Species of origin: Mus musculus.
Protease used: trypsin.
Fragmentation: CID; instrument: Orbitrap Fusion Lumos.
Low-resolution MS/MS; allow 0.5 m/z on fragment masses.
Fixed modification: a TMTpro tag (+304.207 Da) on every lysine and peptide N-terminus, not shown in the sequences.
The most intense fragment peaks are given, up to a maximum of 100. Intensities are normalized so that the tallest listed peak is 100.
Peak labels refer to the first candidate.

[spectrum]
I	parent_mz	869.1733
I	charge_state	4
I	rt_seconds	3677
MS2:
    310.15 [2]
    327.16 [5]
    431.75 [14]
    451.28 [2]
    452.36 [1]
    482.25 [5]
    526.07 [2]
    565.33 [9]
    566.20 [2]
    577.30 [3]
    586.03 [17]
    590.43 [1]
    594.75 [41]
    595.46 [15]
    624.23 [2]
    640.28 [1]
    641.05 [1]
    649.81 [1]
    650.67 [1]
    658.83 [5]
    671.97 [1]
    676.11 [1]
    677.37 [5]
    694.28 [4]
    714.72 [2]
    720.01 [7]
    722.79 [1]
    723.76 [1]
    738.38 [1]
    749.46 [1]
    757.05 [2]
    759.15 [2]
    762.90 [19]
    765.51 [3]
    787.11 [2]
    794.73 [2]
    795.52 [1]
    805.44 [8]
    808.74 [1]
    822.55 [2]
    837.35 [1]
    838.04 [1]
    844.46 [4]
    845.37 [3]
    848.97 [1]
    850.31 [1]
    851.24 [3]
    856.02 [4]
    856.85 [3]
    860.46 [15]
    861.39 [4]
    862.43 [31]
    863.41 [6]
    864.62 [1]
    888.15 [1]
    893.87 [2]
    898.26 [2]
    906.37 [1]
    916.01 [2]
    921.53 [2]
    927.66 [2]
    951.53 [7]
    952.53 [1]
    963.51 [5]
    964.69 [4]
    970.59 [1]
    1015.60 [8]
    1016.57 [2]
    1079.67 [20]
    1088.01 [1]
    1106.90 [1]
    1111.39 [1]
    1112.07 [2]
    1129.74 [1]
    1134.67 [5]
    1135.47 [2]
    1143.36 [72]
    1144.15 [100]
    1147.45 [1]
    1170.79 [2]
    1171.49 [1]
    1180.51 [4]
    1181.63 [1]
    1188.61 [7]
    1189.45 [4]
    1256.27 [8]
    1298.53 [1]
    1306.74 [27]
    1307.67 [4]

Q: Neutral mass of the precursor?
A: The value is 3472.664 Da, the product of (m/z − 1.00728) and 4.

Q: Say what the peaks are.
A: 431.75 y5^2 | 451.28 y1 | 482.25 y6^2 | 565.33 y2 | 566.20 y2 isotope | 594.75 y8^2 | 658.83 y9^2 | 677.37 y3-NH3 | 694.28 y3 | 844.46 y5-H2O | 862.43 y5 | 863.41 y5 isotope | 951.53 b13^2 | 963.51 y6 | 1015.60 b14^2 | 1079.67 b15^2 | 1143.36 b16^2 | 1180.51 b7 | 1181.63 b7 isotope | 1188.61 y8 | 1189.45 y8 isotope | 1256.27 b18^2 | 1306.74 b19^2

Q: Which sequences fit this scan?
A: M(ox)QVDQEEPHTEEQQQQPQTPAENK [confident]

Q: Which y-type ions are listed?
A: y1, y2, y3, y5, y6, y8 and y9.

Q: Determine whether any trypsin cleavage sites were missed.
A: Zero.

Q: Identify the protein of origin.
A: Heat shock 70 kDa protein 4 (Hspa4, Q61316), residues 522 to 545.